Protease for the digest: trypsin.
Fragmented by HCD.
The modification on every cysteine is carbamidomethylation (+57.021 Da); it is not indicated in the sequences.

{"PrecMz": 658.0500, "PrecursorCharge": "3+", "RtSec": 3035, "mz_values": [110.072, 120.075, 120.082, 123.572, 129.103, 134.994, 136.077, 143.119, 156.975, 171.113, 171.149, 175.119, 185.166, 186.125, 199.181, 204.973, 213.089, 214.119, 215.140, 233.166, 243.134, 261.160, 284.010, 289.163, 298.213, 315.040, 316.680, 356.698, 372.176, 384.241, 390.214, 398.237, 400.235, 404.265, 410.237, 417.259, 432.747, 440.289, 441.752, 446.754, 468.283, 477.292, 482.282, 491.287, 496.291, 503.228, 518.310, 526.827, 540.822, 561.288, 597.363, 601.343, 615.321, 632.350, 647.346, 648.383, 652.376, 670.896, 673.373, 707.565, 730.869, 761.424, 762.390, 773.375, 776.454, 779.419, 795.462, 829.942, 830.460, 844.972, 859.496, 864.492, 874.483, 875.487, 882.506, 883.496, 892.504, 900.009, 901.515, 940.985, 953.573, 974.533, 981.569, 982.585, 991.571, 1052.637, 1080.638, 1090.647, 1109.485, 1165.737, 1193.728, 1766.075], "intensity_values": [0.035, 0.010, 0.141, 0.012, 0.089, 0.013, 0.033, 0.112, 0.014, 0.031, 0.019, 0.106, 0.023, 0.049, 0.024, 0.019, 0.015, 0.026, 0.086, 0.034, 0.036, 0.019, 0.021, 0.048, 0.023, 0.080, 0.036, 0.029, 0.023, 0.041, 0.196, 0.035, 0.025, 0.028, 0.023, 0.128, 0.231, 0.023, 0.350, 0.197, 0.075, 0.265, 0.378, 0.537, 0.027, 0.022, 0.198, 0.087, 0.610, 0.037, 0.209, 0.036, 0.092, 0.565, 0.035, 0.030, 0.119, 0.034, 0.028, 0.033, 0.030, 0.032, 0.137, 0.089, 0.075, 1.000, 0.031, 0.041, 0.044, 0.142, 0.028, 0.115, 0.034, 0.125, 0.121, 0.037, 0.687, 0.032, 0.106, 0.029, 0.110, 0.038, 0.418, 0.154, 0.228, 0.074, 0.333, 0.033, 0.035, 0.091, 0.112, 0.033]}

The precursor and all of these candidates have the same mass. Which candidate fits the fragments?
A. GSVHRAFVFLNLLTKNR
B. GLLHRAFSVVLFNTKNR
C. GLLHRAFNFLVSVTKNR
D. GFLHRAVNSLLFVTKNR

Candidate B. Matched ions (b and y): 4 for A, 28 for B, 11 for C and 4 for D.

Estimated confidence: firm
Fragment assignments: 779.419 [y6] | 892.504 [y7] | 540.822 [b10++] | 632.350 [y5] | 491.287 [b9++] | 981.569 [b9] | 482.282 [b9-H2O++] | 441.752 [b8++] | 1080.638 [b10] | 432.747 [b8-H2O++] | 991.571 [y8] | 597.363 [b11++] | 518.310 [y4] | 446.754 [y7++] | 390.214 [y6++] | 844.972 [y14++] | 120.082 [imm(F)] | 762.390 [y6-NH3] | 417.259 [y3] | 875.487 [y7-NH3] | 882.506 [b8] | 652.376 [parent-NH3+++] | 864.492 [b8-H2O] | 143.119 [a2] | 1193.728 [b11] | 953.573 [a9] | 901.515 [y15++] | 175.119 [y1] | 615.321 [y5-NH3] | 776.454 [y13++] | 1052.637 [a10] | 289.163 [y2] | 974.533 [y8-NH3] | 316.680 [y5++] | 601.343 [y15+++] | 110.072 [imm(H)] | 398.237 [b7++] | 874.483 [y7-H2O] | 670.896 [b12++] | 233.166 [int LF-CO] | 1090.647 [y9] | 795.462 [b7] | 171.113 [b2] | 496.291 [y8++] | 400.235 [y3-NH3] | 261.160 [int LF]